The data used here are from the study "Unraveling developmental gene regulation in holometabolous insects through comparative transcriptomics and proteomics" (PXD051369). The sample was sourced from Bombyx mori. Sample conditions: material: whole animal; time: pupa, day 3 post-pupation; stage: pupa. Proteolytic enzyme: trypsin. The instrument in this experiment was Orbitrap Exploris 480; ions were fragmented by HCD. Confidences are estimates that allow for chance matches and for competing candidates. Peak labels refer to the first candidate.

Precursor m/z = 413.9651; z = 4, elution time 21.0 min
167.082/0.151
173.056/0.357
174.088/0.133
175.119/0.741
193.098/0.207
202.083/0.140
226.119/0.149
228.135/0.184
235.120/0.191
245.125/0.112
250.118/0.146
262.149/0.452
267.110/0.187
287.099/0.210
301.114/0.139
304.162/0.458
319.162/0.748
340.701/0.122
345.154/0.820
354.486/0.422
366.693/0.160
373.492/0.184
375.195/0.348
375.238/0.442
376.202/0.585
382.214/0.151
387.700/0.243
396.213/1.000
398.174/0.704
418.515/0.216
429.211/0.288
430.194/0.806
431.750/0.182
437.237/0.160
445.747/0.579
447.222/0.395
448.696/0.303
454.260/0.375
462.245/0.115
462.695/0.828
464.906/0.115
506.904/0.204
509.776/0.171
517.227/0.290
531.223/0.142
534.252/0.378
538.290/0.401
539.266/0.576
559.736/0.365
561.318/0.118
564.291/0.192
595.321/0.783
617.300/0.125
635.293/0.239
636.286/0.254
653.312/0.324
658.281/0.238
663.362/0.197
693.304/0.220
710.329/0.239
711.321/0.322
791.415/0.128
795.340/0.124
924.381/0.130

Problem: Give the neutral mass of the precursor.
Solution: (m/z − 1.00728) × 4 = 1651.831 Da.

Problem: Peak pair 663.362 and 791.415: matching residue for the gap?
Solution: Delta = 128.053; match: glutamine (Q) (residue mass 128.059).

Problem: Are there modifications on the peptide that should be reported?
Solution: Modifications to report: none.

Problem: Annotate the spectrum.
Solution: 319.162 is y3, 447.222 is y4, 534.252 is y5, 202.083 is b2, 564.291 is b5, 663.362 is b6, 791.415 is b7, 396.213 is b7^2, 445.747 is b8^2, 509.776 is b9^2, 429.211 is y4-H2O, 430.194 is y4-NH3, 517.227 is y5-NH3, 387.700 is b7-NH3^2, 437.237 is b8-NH3^2, 174.088 is a2, 301.114 is int. QGD, 462.245 is int. PHVQ, 561.318 is int. PHVQV

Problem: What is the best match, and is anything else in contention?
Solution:
1. NSKPHVQVQTSQGDK | secure, 99%

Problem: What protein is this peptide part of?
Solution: Delta-aminolevulinic acid dehydratase (692373, A0A8R2G9E3), residues 428 to 442; number of other genes with the same peptide: 2.

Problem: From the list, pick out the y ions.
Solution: y3, y4 and y5.

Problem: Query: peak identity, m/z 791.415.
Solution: For m/z 791.415, the assignment is b7: the first 7 residues (NSKPHVQ), charge 1+.